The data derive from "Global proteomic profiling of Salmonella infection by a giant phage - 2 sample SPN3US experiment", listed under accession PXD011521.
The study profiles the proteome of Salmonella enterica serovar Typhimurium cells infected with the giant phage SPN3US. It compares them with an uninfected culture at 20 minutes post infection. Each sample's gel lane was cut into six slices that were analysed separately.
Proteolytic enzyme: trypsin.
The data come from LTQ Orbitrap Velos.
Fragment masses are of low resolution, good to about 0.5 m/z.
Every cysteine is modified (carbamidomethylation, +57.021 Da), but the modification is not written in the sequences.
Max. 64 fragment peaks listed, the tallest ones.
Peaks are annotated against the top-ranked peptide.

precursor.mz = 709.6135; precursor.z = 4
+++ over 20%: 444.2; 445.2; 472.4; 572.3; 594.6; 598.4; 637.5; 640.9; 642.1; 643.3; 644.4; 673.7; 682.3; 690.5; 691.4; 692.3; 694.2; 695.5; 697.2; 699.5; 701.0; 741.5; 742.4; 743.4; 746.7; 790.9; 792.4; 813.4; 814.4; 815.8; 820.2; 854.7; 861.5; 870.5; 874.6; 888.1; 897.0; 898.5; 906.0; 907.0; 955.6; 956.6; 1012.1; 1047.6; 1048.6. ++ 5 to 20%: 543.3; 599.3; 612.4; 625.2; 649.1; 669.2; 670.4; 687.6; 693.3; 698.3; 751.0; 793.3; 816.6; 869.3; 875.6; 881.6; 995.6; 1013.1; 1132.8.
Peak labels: 955.6 -> b18++, 643.3 -> y6, 444.2 -> y4, 906.0 -> b17++, 1047.6 -> b20++, 746.7 -> y21+++, 572.3 -> y5, 813.4 -> y8, 742.4 -> y7, 1012.1 -> b19++, 888.1 -> b26+++, 815.8 -> y23+++, 644.4 -> y6 13C, 870.5 -> b16++, 814.4 -> y8 13C, 861.5 -> b16-H2O++, 445.2 -> y4 13C, 820.2 -> b15++, 649.1 -> y13++, 1132.8 -> b22++
Proposed sequence: GSMDAHEVNALREEVTAVLAVAKPGDR
Est. probability: 99%
Chemical formula: C119H199N37O41S
Error: -3.4 ppm
Bonds covered: 13 of 26